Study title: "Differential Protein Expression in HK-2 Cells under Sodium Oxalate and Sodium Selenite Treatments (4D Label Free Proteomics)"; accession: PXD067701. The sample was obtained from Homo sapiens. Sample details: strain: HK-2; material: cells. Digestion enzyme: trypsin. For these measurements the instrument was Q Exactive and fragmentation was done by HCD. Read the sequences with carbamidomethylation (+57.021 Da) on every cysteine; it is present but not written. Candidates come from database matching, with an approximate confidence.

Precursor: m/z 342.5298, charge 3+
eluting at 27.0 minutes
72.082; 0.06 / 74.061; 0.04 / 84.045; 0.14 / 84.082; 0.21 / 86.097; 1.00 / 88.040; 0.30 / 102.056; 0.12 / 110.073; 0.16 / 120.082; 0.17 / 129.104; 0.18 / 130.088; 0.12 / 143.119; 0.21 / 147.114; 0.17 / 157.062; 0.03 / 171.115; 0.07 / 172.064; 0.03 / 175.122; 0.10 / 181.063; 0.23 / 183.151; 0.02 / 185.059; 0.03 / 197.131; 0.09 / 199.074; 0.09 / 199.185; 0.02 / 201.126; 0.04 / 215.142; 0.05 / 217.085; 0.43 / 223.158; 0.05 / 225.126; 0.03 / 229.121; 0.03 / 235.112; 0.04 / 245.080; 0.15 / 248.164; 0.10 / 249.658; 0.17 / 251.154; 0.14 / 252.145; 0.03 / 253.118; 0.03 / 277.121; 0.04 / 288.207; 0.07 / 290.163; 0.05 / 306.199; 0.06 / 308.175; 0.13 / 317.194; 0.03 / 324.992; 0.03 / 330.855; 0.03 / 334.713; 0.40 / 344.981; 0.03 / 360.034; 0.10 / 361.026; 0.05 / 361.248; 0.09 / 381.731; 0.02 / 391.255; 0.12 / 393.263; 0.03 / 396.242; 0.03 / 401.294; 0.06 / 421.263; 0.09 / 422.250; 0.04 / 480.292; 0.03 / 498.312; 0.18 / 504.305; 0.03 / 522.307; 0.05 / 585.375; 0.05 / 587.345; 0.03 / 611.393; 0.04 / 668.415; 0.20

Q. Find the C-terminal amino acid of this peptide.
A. K, that is, lysine.

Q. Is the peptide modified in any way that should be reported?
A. Modifications to report: none.

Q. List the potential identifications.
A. DELGIHLTK, 99%

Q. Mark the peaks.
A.
  74.061 y1^2
  84.045 imm E-H2O
  84.082 imm K-NH3
  86.097 imm L/I
  88.040 a1
  102.056 imm E
  110.073 imm H
  129.104 y1-H2O
  130.088 y1-NH3
  143.119 internal LG-CO
  147.114 y1
  171.115 internal LG
  197.131 internal LT-H2O
  215.142 internal LT
  217.085 a2
  223.158 internal IH-CO
  245.080 b2
  248.164 y2
  249.658 y4^2
  251.154 internal IH
  306.199 y5^2
  308.175 internal GIH
  334.713 y6^2
  361.248 y3
  391.255 y7^2
  421.263 internal LGIH
  480.292 y4-H2O
  498.312 y4
  611.393 y5
  668.415 y6

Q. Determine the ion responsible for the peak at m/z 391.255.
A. That's y7^2 at m/z 391.255, in other words the last 7 residues (LGIHLTK), charge 2+.

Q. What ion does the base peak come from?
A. m/z 86.097 = imm L/I; the immonium ion of leucine or isoleucine.

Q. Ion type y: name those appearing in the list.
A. y1, y2, y3, y4, y5, y6 and y7.

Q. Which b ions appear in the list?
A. b2.